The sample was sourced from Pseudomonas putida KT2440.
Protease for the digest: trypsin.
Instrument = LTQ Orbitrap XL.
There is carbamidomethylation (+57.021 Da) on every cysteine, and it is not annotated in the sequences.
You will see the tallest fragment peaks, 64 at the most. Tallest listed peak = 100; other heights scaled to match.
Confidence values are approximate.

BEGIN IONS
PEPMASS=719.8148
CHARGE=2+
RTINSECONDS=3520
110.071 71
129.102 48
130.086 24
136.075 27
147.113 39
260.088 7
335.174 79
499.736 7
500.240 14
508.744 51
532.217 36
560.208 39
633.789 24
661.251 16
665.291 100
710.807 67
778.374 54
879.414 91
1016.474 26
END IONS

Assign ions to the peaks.
y(1) +K	147.113
y(3) +GM	335.174
y(7)	665.291
y(8) +I	778.374
y(9) +T	879.414
y(10) +H	1016.474
y(10)++	508.744
y(12)++ +SY	633.789
b(3) +GDS	260.088
b(5) +YH	560.208
b(6) +T	661.251
y(1)-H2O	129.102
y(1)-NH3	130.086
y(10)-H2O++	499.736
a(5)	532.217
parent-H2O++	710.807
imm H	110.071
imm Y	136.075

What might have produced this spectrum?
GDSYHTIGGTN[Deamidated]GMK
Conf.: probable, 95%
Lower-ranked matches: -

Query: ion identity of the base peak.
m/z 665.291 is identified as y(7), representing the last 7 residues (GGTNGMK), charge 1+.